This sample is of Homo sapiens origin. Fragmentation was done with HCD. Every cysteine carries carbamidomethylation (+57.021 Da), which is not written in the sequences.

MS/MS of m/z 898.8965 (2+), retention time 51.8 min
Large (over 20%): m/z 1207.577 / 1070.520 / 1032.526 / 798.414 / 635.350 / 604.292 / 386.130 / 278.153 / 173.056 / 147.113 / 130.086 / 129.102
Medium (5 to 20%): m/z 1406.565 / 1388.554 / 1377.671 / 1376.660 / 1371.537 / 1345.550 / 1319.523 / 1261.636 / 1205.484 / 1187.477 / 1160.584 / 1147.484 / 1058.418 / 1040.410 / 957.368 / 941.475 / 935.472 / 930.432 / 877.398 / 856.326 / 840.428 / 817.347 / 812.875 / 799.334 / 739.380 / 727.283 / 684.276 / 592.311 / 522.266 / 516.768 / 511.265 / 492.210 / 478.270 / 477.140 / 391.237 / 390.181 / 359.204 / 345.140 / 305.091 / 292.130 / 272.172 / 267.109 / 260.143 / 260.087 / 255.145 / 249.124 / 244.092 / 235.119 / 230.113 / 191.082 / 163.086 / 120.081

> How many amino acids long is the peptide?
15 amino acid residues.

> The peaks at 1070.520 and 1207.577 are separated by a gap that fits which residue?
The difference is 137.057, which corresponds to histidine (H), residue mass 137.059.

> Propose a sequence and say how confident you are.
[Carbamyl]-ESCGIHETTFNSIMK (very likely)

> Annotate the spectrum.
y(1) = 147.113, y(2) = 278.153, y(3) = 391.237, y(4) = 478.270, y(5) = 592.311, y(6) = 739.380, y(7) = 840.428, y(8) = 941.475, y(9) = 1070.520, y(10) = 1207.577, y(10)++ = 604.292, y(12) = 1377.671, y(14)++ = 812.875, b(1) = 173.056, b(2) = 260.087, b(4) = 477.140, b(6) = 727.283, b(7) = 856.326, b(8) = 957.368, b(9) = 1058.418, b(10) = 1205.484, b(11) = 1319.523, b(12) = 1406.565, y(1)-H2O = 129.102, y(1)-NH3 = 130.086, y(2)-H2O = 260.143, b(9)-H2O = 1040.410, b(10)-H2O = 1187.477, b(12)-H2O = 1388.554, internal-TF = 249.124, internal-HE = 267.109, internal-SCG = 305.091, imm F = 120.081

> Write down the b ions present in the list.
b1, b2, b4, b6, b7, b8, b9, b10, b11 and b12.